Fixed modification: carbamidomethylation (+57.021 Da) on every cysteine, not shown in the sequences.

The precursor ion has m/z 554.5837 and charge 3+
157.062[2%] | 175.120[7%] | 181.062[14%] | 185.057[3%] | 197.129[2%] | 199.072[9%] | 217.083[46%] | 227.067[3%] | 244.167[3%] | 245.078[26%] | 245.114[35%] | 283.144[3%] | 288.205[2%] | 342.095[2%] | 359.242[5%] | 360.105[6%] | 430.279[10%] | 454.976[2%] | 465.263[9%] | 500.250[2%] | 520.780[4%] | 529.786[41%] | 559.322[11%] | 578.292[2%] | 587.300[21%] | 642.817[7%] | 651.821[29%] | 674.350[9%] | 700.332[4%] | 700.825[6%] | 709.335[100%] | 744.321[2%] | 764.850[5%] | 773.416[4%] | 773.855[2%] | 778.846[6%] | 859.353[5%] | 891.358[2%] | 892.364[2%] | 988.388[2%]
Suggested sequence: DEDEDERVDEAALR (firm)
Chemical formula: C65H104N20O31 | Calculated mass: 1660.7176 Da | Matched intensity: 80% | Bonds covered: 13 of 13 | Protein match: Ubiquitin-associated domain-containing protein 1 (UBAC1, Q9BSL1) | Species: Homo sapiens | Measured neutral mass: 1660.729 Da | Residues the ladder does not order: none
Labelled peaks: 175.120 is y1+; 217.083 is a2+; 227.067 is b2-H2O+; 245.078 is b2+; 288.205 is y2+; 342.095 is b3-H2O+; 359.242 is y3+; 360.105 is b3+; 430.279 is y4+; 465.263 is y8++; 500.250 is int DERV; 520.780 is y9-H2O++; 529.786 is y9++; 559.322 is y5+; 578.292 is y10-H2O++; 587.300 is y10++; 642.817 is y11-H2O++; 651.821 is y11++; 674.350 is y6+; 700.332 is y12-H2O++; 700.825 is y12-NH3++; 709.335 is y12++; 764.850 is y13-H2O++; 773.416 is y7+; 773.855 is y13++; 988.388 is b8+

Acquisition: The sample under study is from Homo sapiens. How were the ions fragmented? By HCD.